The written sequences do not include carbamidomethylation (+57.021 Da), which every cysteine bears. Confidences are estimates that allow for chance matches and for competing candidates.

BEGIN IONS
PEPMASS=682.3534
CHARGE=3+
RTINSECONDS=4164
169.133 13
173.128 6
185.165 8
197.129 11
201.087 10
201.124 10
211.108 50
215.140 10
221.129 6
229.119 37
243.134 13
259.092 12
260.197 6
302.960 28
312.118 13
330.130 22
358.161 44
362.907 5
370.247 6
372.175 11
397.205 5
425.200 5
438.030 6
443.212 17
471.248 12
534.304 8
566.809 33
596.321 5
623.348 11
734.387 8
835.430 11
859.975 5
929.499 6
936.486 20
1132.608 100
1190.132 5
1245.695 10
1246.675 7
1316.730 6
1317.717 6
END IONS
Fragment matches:
m/z 1132.608: y11+
m/z 211.108: b2-H2O+
m/z 358.161: b3+
m/z 229.119: b2+
m/z 566.809: y11++
m/z 330.130: internal-EEA
m/z 936.486: y9+
m/z 443.212: internal-LEEA
m/z 243.134: internal-EL
m/z 312.118: internal-EEA-H2O
m/z 169.133: internal-PV-CO
m/z 259.092: internal-EE
m/z 471.248: b4+
m/z 372.175: internal-ELE
m/z 835.430: y8+
m/z 197.129: internal-PV
m/z 623.348: y12++
m/z 201.087: internal-EA
m/z 1245.695: y12+
m/z 215.140: internal-EL-CO
m/z 201.124: a2+
m/z 734.387: y7+
m/z 534.304: y5+
m/z 1316.730: y13+
Candidates:
1. (ac)-SVELEEALPVTTAEGMAKK, probability 0.99
PTMs: acetylation on the N-terminus; Molecular formula: C88H149N21O32S; Mass error: -0.7 ppm; Bond coverage: 10 of 18; Organism: Homo sapiens; Residues the ladder does not order: S1-V2, P9-V10, A13-E14, G15-K19

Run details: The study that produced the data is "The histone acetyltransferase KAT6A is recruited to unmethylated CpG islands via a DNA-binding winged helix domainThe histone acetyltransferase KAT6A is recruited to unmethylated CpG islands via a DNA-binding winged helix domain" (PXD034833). Sample species: Homo sapiens. Sample details: strain: HEK293; material: cells; extract: FLAG immunoprecipitation. For digestion, trypsin was used. Acquisition details: instrument Q Exactive HF, fragmentation HCD.